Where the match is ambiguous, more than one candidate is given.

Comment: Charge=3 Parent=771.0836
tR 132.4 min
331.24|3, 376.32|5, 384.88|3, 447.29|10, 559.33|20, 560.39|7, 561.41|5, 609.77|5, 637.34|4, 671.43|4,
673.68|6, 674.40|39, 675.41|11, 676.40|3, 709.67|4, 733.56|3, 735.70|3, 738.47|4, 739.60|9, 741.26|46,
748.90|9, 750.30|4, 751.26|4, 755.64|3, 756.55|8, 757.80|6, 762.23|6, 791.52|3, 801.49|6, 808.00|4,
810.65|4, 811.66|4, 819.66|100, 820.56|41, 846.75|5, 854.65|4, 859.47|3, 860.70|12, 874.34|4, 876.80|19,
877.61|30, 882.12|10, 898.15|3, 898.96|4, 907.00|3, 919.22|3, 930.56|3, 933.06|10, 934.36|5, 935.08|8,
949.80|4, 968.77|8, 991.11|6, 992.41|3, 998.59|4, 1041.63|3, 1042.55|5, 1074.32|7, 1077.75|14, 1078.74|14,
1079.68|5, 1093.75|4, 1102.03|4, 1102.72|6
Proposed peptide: [TMT6plex]-TLN[Deamidated]DMRQEYEQLIAK[TMT6plex] 98%
Modifications: a TMT 6/10/11-plex tag on the N-terminus, deamidation on N3 and a TMT 6/10/11-plex tag on K15; Elemental formula: C95[13C]8H169N23[15N]2O32S; Monoisotopic mass: 2310.2295 Da; Precursor mass error: -0.2 ppm; Intensity explained: 40%; Bonds covered: 8 of 14; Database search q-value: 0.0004; Protein: Keratin, type I cytoskeletal 9 (KRT9, P35527); Residues: 322-336; Measured neutral mass: 2310.229 Da; Order not shown by the fragments: L2-N3, M5-E8, Q11-I13
Fragment assignments:
376.32: y1
447.29: y2
801.49: y5
930.56: y6
1093.75: y7
819.66: y11^2+
991.11: y14^2+
331.24: b1
559.33: b3
674.40: b4
609.77: b8^2+
933.06: b13^2+
876.80: b12^2+ or y12^2+
675.41: b4 isotope

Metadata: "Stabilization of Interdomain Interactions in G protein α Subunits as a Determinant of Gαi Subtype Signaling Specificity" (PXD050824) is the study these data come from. Species sampled: Homo sapiens. Digested with trypsin. These are CID spectra acquired on Orbitrap Fusion. Low-resolution MS/MS; allow 0.5 m/z on fragment masses.